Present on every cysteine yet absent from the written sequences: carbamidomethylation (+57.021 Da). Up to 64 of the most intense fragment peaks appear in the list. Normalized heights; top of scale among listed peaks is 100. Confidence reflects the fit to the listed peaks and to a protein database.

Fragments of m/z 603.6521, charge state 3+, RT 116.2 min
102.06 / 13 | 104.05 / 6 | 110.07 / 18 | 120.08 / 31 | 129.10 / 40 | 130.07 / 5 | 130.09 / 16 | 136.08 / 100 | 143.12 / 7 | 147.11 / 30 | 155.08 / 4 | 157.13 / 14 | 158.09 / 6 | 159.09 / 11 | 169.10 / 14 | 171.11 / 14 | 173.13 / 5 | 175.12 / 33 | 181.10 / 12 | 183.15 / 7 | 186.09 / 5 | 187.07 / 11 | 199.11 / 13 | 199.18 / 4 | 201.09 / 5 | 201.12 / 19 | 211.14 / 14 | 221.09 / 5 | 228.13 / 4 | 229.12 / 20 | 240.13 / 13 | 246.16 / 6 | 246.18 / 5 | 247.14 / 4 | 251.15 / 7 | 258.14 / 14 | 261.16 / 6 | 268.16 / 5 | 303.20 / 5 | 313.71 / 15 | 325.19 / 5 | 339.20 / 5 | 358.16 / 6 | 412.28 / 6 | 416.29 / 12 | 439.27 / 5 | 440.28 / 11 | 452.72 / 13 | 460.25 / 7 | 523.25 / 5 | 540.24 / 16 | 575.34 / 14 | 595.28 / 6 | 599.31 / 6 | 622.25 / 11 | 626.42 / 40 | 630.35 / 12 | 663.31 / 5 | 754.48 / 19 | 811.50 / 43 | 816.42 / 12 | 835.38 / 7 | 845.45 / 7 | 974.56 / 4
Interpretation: EKVDYAEYGGAPLLGVK
Confidence in the match: very high
Mods: none; Chemical formula: C83H129N19O26; Monoisotopic mass: 1807.9356 Da; Error: -0.6 ppm; Share of listed intensity explained: 54%; Precursor neutral mass: 1807.934 Da; Order taken from the database: E1-K2, V3-E7, G10-A11, P12-L13
Peak identities:
102.06	a1
129.10	y1-H2O
130.09	y1-NH3
136.08	immonium Y
143.12	LG-CO internal
147.11	y1
169.10	AP internal
171.11	LG internal
183.15	PL-CO internal
186.09	GGA internal
201.09	AE internal
211.14	PL internal
221.09	YG internal
240.13	b2-H2O
246.18	y2
258.14	b2
303.20	y3
313.71	y6++
339.20	b3-H2O
416.29	y4
626.42	y6
754.48	y8
811.50	y9
835.38	b7
974.56	y10

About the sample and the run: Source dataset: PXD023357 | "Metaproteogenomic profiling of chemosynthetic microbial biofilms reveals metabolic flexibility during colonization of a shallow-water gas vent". Sample details: organism: microbial mat metagenome (Epsilon- and Gammaproteobacteria); material: filamentous microbial biofilm; setting: shallow-water marine gas vent, about 3 m depth; extract: total protein, Laemmli buffer and urea, in-gel trypsin digest; method: label-free nanoLC-MS/MS, C18, Q Exactive HF, data-dependent acquisition. Digestion: trypsin.